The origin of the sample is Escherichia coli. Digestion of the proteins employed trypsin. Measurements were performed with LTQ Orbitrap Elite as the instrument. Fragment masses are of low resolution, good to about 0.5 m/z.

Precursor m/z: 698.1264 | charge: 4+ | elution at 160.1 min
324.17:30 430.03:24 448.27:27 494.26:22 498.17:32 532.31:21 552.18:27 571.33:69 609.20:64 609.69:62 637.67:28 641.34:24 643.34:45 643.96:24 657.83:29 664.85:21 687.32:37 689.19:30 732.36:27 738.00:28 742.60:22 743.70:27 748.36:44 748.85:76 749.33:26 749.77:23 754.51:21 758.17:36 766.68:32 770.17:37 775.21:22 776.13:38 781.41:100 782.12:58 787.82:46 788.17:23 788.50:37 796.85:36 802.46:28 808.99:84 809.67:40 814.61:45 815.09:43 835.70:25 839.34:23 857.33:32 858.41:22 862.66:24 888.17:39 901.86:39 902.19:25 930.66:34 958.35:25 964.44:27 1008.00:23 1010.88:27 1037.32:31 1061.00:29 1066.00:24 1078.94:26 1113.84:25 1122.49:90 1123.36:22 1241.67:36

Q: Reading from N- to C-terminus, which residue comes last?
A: Lysine, K.

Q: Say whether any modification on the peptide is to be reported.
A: No, nothing to report.

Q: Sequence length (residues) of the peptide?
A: Peptide length = 26 residues.

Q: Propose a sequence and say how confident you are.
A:
1) GYKVVSGGTDNHLFLVDLVDKNLTGK (0.99)

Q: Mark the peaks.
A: 448.27 b4; 494.26 y9 2+; 532.31 y5; 571.33 y15 3+; 609.69 y16 3+; 664.85 b13 2+; 748.36 b8; 775.21 y7; 787.82 y14 2+; 814.61 y23 3+; 901.86 b17 2+; 958.35 b18 2+; 964.44 b10; 1008.00 b19 2+; 1066.00 b20 2+; 1078.94 y20 2+; 1122.49 y21 2+

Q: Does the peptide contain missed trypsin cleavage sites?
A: After K3 and K21; 2 in total.

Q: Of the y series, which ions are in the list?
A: y5, y7, y9, y14, y15, y16, y20, y21 and y23.

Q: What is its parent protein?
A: Serine hydroxymethyltransferase (glyA, Q8XA55), residues 306 to 331.

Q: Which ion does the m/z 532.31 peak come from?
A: The ion observed at m/z 532.31 is y5. It represents the last 5 residues (NLTGK), charge 1+.